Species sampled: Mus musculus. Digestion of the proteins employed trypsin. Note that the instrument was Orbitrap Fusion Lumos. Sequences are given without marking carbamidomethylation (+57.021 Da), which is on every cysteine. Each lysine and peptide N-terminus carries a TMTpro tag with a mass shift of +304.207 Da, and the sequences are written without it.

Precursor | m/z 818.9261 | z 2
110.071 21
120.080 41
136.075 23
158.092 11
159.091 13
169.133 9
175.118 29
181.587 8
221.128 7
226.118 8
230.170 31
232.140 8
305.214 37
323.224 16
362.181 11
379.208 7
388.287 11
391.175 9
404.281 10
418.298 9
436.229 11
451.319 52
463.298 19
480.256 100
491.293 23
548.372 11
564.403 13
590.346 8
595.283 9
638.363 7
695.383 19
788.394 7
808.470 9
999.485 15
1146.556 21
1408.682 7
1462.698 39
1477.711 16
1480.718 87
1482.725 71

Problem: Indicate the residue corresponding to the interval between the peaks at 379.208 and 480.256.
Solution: Taking the difference yields 101.048, in agreement with threonine (T), residue mass 101.048.

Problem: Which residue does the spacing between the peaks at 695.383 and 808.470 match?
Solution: Gap: 113.087 | Match: leucine or isoleucine (L/I) | Residue mass: 113.084

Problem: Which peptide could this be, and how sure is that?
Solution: WFGISFDTFGR, 99%

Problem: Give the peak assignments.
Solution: 120.08: imm(F), 158.09: y(1)-NH3, 159.09: imm(W), 175.12: y(1), 232.14: y(2), 305.21: cleaved tag, 362.18: y(3)-NH3, 379.21: y(3), 463.30: a(1), 480.26: y(4), 491.29: b(1), 595.28: y(5), 638.36: b(2), 695.38: b(3), 808.47: b(4), 999.49: y(9), 1146.56: y(10)